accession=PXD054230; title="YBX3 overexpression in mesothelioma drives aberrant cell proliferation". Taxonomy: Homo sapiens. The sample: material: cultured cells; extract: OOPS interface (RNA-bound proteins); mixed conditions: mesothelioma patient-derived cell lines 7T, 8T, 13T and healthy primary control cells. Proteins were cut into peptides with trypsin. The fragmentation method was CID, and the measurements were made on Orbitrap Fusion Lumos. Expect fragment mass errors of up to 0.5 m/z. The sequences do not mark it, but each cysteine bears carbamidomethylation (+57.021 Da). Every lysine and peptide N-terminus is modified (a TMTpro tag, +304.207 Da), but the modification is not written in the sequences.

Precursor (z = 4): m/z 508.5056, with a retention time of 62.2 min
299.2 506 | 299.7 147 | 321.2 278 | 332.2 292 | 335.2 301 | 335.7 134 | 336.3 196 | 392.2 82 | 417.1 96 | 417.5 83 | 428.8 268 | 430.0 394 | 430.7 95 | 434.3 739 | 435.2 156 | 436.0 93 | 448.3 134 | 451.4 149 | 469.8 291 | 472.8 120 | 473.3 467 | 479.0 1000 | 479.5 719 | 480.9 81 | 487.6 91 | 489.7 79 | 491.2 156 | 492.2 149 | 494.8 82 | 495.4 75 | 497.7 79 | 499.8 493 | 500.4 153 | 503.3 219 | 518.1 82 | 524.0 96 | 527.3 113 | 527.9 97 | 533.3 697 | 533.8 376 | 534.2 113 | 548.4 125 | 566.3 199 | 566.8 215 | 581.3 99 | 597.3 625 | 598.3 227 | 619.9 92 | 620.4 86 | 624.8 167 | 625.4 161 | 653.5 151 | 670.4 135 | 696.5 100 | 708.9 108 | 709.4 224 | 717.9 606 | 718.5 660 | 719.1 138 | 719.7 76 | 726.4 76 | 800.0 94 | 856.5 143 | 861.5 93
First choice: LHHVSPADSGEYVCR, 99%
PTMs: only the fixed ones; Chemical formula: C81[13C]7H136N24[15N]2O27S; Error: -1.6 ppm; Cleavages seen: 8 of 14; From protein: Basement membrane-specific heparan sulfate proteoglycan core protein (HSPG2, P98160); Organism: Homo sapiens; Observed mass: 2029.993 Da
Peak annotations:
y4++	299.2
y2	335.2
y3	434.3
y3 13C	435.2
b11+++	479.0
b7++	524.0
b8++	581.3
y4	597.3
y4 13C	598.3
b9++	624.8
b10++	653.5
y12++	670.4
b11++	717.9
y5	726.4